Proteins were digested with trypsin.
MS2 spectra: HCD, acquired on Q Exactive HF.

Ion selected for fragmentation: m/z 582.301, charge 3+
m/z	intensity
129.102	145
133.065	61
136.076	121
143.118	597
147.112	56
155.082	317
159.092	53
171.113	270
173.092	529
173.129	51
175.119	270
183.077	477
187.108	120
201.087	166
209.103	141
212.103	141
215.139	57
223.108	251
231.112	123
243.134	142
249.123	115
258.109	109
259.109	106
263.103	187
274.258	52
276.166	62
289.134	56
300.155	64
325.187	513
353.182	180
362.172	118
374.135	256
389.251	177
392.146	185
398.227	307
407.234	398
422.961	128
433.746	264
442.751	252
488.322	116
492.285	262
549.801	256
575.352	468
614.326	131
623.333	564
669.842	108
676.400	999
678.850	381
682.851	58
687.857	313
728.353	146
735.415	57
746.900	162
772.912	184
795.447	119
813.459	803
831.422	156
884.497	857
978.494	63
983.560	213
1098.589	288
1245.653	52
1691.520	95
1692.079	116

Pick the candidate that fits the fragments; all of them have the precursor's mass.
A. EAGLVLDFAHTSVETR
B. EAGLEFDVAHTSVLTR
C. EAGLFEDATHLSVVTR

B: EAGLEFDVAHTSVLTR. Count of matched b and y ions: 6 for A, 20 for B and 11 for C.

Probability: 0.99
Peaks accounted for: int GL-28 = 143.118; int GL = 171.113; a2 = 173.092; y1 = 175.119; b2-18 = 183.077; int SV = 187.108; b2 = 201.087; int AH = 209.103; int LT = 215.139; int LE = 243.134; b3 = 258.109; int FD = 263.103; y2 = 276.166; int GLE = 300.155; b4-18 = 353.182; int FDV = 362.172; int EFD-18 = 374.135; y3 = 389.251; int EFD = 392.146; y7-18^2 = 398.227; y7^2 = 407.234; y8-18^2 = 433.746; y8^2 = 442.751; y4 = 488.322; y9^2 = 492.285; y10^2 = 549.801; y5 = 575.352; y11-18^2 = 614.326; y11^2 = 623.333; y6 = 676.400; y12-18^2 = 678.850; y12^2 = 687.857; y14^2 = 772.912; y7-18 = 795.447; y7 = 813.459; y8 = 884.497; y9 = 983.560; y10 = 1098.589; y11 = 1245.653